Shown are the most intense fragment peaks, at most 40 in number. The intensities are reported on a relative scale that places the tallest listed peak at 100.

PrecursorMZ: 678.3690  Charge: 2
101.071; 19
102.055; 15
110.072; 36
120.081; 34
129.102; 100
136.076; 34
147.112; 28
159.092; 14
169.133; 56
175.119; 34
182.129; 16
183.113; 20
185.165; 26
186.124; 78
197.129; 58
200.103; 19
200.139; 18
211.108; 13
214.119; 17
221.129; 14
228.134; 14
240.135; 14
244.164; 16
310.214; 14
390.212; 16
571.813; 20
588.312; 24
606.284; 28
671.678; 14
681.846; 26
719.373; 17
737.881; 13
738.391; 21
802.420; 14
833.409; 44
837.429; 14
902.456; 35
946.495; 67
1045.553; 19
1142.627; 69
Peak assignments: y1 +R 175.119; y3 +NT 390.212; y5 +TD 606.284; y6 +L 719.373; y7 +N 833.409; y8 +L 946.495; y9 +V 1045.553; y10 +P 1142.627; y10++ 571.813; b2 +NV 214.119; a2 186.124; internal PVL 310.214
Match: NVPVLNLTDNTR
Confidence: almost certain
Calculated mass: 1354.7205 Da
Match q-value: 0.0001
Observed mass: 1354.723 Da
Residues whose order the peaks leave open: N1-V2, T8-D9, N10-T11

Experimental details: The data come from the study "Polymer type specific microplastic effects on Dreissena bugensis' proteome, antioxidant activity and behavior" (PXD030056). The analysed material came from Dreissena rostriformis bugensis. Recorded for this sample: material: digestive gland. The protease used was trypsin. MS used: Q Exactive HF-X.